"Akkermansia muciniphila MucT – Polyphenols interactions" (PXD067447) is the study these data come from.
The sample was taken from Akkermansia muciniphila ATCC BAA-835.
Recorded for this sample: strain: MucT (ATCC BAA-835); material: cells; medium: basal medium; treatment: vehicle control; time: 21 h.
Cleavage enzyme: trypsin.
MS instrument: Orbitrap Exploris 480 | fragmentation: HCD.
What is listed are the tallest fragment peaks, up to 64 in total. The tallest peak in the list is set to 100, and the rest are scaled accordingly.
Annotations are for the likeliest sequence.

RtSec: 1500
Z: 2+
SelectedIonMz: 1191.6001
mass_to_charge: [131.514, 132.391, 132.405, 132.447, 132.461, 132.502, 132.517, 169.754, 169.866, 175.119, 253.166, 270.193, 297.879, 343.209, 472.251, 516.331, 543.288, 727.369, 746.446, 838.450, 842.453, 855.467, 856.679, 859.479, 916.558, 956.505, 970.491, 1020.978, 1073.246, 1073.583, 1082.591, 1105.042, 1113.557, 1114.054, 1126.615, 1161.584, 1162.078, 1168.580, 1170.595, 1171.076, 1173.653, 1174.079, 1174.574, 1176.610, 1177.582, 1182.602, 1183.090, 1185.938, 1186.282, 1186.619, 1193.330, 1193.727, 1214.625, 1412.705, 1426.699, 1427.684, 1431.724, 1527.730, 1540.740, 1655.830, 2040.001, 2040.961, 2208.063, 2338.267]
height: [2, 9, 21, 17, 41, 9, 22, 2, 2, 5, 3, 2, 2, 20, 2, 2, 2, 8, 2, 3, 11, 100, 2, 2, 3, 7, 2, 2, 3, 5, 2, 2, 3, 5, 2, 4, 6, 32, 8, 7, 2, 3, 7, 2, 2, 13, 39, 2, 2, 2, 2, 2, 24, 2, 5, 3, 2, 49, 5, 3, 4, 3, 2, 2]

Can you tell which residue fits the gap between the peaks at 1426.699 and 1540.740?
The spacing of 114.041 matches asparagine (N), whose residue mass is 114.043.

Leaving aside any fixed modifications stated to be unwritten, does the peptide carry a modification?
Negative.

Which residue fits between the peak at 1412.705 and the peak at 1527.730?
The gap equals 115.025 and corresponds to aspartate (D), which has a residue mass of 115.027.

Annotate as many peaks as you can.
175.12 -> y1 | 253.17 -> b2-NH3 | 270.19 -> b2 | 343.21 -> y3 | 472.25 -> y4 | 543.29 -> y5 | 727.37 -> y7 | 838.45 -> y8-NH3 | 842.45 -> b7 | 855.47 -> y8 | 956.51 -> b8 | 970.49 -> y9 | 1168.58 -> b10 | 1182.60 -> precursor-H2O^2 | 1183.09 -> precursor-NH3^2 | 1214.63 -> y11 | 1412.71 -> b12 | 1426.70 -> y13 | 1527.73 -> b13 | 1540.74 -> y14 | 1655.83 -> b14 | 2040.00 -> b18 | 2208.06 -> b20

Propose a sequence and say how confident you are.
LRLAQMENPDLMDKPSAEPAR
Confidence: very strong